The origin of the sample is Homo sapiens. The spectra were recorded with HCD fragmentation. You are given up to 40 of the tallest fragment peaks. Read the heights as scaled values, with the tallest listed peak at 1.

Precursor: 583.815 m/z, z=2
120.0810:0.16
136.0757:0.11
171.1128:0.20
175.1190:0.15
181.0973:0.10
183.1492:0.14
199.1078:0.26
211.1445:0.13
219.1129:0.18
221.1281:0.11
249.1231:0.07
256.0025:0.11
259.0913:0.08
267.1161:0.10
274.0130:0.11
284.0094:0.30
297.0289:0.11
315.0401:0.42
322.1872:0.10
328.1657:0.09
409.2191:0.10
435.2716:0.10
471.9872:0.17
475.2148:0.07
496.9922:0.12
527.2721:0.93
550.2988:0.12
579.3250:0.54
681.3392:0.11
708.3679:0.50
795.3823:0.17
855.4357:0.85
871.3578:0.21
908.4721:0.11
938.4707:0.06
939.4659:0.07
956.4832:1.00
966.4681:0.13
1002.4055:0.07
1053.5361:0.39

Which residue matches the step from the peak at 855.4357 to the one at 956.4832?
Subtraction gives 101.0475, which matches the residue mass of threonine (T) (101.0477).

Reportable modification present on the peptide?
No modification to report.

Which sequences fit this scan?
IPTFEGLSFR
How sure: 0.99
Next best: none

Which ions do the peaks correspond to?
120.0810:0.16 [immonium F]
136.0757:0.11 [?]
171.1128:0.20 [int(GL)]
175.1190:0.15 [y1]
181.0973:0.10 [int(PT-H2O)]
183.1492:0.14 [a2]
199.1078:0.26 [int(PT)]
211.1445:0.13 [b2]
219.1129:0.18 [?]
221.1281:0.11 [int(TF-CO)]
249.1231:0.07 [int(TF)]
256.0025:0.11 [?]
259.0913:0.08 [?]
267.1161:0.10 [?]
274.0130:0.11 [?]
284.0094:0.30 [?]
297.0289:0.11 [?]
315.0401:0.42 [?]
322.1872:0.10 [y2]
328.1657:0.09 [?]
409.2191:0.10 [y3]
435.2716:0.10 [?]
471.9872:0.17 [?]
475.2148:0.07 [?]
496.9922:0.12 [?]
527.2721:0.93 [y9 2+]
550.2988:0.12 [?]
579.3250:0.54 [y5]
681.3392:0.11 [?]
708.3679:0.50 [y6]
795.3823:0.17 [?]
855.4357:0.85 [y7]
871.3578:0.21 [?]
908.4721:0.11 [?]
938.4707:0.06 [y8-H2O]
939.4659:0.07 [y8-NH3]
956.4832:1.00 [y8]
966.4681:0.13 [?]
1002.4055:0.07 [?]
1053.5361:0.39 [y9]

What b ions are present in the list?
b2.